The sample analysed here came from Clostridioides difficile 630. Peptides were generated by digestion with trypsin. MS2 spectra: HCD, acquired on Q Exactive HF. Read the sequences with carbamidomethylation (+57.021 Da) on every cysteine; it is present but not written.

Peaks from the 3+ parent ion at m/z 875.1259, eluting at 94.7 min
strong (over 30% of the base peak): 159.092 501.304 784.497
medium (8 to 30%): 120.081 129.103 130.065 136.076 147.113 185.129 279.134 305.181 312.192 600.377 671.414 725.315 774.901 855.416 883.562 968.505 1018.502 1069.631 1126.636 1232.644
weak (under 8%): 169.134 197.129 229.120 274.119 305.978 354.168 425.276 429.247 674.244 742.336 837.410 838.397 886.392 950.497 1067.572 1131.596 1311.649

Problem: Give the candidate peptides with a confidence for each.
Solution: QELADQGLLVEDWGGEVIAVPVSAK
Chance of being right: 99%

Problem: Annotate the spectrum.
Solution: y1-H2O at 129.103, y1 at 147.113, W immonium at 159.092, internal VP-CO at 169.134, internal LA at 185.129, internal VP at 197.129, internal VE at 229.120, y3 at 305.181, b3-NH3 at 354.168, y5 at 501.304, y6 at 600.377, y7 at 671.414, b7-NH3 at 725.315, b7 at 742.336, y8 at 784.497, b8-H2O at 837.410, b8-NH3 at 838.397, b8 at 855.416, y9 at 883.562, b9-H2O at 950.497, b9 at 968.505, b10 at 1067.572, y11 at 1069.631, y12 at 1126.636, b12 at 1311.649

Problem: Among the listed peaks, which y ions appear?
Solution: y1, y3, y5, y6, y7, y8, y9, y11 and y12.

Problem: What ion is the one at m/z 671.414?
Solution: At m/z 671.414 the ion is y7, which denotes the last 7 residues (AVPVSAK), charge 1+.